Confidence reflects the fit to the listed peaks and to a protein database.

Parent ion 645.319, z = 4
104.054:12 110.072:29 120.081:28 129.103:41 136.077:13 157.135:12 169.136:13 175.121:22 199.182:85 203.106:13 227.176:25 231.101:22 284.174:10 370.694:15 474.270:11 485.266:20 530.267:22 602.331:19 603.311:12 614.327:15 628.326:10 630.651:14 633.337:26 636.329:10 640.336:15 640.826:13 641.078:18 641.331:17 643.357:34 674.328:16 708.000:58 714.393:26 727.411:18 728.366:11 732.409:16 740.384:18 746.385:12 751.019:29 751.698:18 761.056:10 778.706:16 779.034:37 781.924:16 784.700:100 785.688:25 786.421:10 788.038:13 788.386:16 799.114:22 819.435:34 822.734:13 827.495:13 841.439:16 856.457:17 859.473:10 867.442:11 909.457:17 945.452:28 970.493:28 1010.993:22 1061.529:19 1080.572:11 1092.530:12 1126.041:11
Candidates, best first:
  LLTETMGFMRENADKTHEAVER (prob. 0.99)
PTMs: none
Chemical formula: C108H176N32O37S2
Intensity explained: 48%
Cleavages seen: 12 of 21
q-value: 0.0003
Source protein: Methyl-accepting chemotaxis (MCP) signaling domain protein (DEACI_0302, A0A8S0X739)
Residues: 201-222
Organism: Acididesulfobacillus acetoxydans
Measured neutral mass: 2577.247 Da
Annotation: imm(M) (104.054), imm(H) (110.072), imm(F) (120.081), y1 (175.121), a2 (199.182), b2 (227.176), y6++ (370.694), y4 (474.270), y8++ (485.266), y5 (603.311), y16+++ (630.651), prec-H2O++++ (640.826), prec-H2O++++ M+1 (641.078), prec-H2O++++ M+2 (641.331), y17+++ (674.328), y18+++ (708.000), b7-H2O (728.366), y6 (740.384), b7 (746.385), y19+++ (751.019), y20+++ (784.700), y7 (841.439), y16++ (945.452), y17++ (1010.993), y19++ (1126.041)

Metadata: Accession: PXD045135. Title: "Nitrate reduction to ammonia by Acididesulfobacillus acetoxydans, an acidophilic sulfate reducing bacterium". Organism: Acididesulfobacillus acetoxydans. The sample: strain: DSM 29876; material: cells; medium: anoxic basal medium with glycerol and yeast extract; time: mid-exponential phase; treatment: nitrate as electron acceptor (20 mM nitrate). The proteins underwent trypsin digestion. Measured on Orbitrap Exploris 480 (HCD).